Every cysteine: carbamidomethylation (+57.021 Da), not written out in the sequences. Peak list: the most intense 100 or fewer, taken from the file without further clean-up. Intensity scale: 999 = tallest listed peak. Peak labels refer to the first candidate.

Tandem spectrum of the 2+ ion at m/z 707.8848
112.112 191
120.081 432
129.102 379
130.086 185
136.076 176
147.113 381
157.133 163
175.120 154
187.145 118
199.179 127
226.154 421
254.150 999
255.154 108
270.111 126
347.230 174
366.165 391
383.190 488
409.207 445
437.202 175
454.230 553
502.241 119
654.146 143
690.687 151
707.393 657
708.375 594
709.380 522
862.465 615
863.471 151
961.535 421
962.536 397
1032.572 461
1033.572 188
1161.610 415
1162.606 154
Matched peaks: 147.113 = y1 +K, 347.230 = y3 +SL, 862.465 = y7, 961.535 = y8 +V, 1032.572 = y9 +A, 1161.610 = y10 +E, 254.150 = b2 +[Delta:H(2)C(2)]-IN, 383.190 = b3 +E, 454.230 = b4 +A, 129.102 = y1-H2O, 130.086 = y1-NH3, 366.165 = b3-NH3, 437.202 = b4-NH3, 112.112 = a1, 226.154 = a2, 255.154 = b2 M+1, 863.471 = y7 M+1, 962.536 = y8 M+1, 1033.572 = y9 M+1, 1162.606 = y10 M+1
Peptide: [Delta:H(2)C(2)]-INEAVECLLSLK
Assignment confidence: medium, 75%

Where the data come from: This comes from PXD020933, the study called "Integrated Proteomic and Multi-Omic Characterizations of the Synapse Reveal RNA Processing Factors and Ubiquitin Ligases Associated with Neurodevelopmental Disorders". Species in the dataset: Homo sapiens and Mus musculus. Sample conditions: strain: hiPSC-derived induced neurons; material: induced neurons; time: 3 weeks; extract: postsynaptic density fraction. The peptides result from digestion with trypsin. The peptide ions were fragmented by HCD; the mass spectrometer was Q Exactive.